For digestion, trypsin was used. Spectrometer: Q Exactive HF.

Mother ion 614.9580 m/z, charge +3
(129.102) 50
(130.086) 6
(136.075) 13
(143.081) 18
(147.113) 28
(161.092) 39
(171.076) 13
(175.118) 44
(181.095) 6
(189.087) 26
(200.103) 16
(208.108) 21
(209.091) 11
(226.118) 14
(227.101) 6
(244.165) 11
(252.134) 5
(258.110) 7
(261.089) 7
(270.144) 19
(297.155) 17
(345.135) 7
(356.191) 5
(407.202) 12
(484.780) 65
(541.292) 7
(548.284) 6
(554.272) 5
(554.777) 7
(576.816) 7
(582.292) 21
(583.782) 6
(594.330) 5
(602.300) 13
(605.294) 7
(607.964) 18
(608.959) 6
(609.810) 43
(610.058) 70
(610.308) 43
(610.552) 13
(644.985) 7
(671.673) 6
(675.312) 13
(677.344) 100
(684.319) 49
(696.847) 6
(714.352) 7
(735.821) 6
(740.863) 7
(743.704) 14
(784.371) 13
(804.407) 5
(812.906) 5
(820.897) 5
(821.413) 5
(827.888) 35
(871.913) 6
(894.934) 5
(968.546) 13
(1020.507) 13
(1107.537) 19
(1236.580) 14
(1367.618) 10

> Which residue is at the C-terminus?
K (lysine).

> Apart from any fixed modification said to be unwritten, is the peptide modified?
No, there is none to report.

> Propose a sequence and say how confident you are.
TSSSIMESSTTHTSMKK (very strong)

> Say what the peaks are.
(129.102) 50 y1-H2O
(130.086) 6 y1-NH3
(136.075) 13 unknown
(143.081) 18 unknown
(147.113) 28 y1
(161.092) 39 a2
(171.076) 13 b2-H2O
(175.118) 44 unknown
(181.095) 6 unknown
(189.087) 26 b2
(200.103) 16 unknown
(208.108) 21 unknown
(209.091) 11 unknown
(226.118) 14 unknown
(227.101) 6 unknown
(244.165) 11 unknown
(252.134) 5 unknown
(258.110) 7 b3-H2O
(261.089) 7 unknown
(270.144) 19 unknown
(297.155) 17 unknown
(345.135) 7 b4-H2O
(356.191) 5 unknown
(407.202) 12 unknown
(484.780) 65 unknown
(541.292) 7 unknown
(548.284) 6 unknown
(554.272) 5 y10^2+
(554.777) 7 unknown
(576.816) 7 unknown
(582.292) 21 unknown
(583.782) 6 unknown
(594.330) 5 y5
(602.300) 13 unknown
(605.294) 7 unknown
(607.964) 18 unknown
(608.959) 6 p-H2O^3+
(609.810) 43 unknown
(610.058) 70 unknown
(610.308) 43 unknown
(610.552) 13 unknown
(644.985) 7 unknown
(671.673) 6 unknown
(675.312) 13 y12-H2O^2+
(677.344) 100 unknown
(684.319) 49 y12^2+
(696.847) 6 unknown
(714.352) 7 y6-NH3
(735.821) 6 unknown
(740.863) 7 y13^2+
(743.704) 14 unknown
(784.371) 13 y14^2+
(804.407) 5 unknown
(812.906) 5 unknown
(820.897) 5 unknown
(821.413) 5 unknown
(827.888) 35 y15^2+
(871.913) 6 unknown
(894.934) 5 unknown
(968.546) 13 unknown
(1020.507) 13 y9
(1107.537) 19 y10
(1236.580) 14 y11
(1367.618) 10 y12

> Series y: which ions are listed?
y1, y5, y9, y10, y11, y12, y13, y14 and y15.

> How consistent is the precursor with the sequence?
We calculate m/z 614.9572, so the error is +1.2 ppm.

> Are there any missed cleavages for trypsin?
1 missed: after K16.

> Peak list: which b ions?
b2.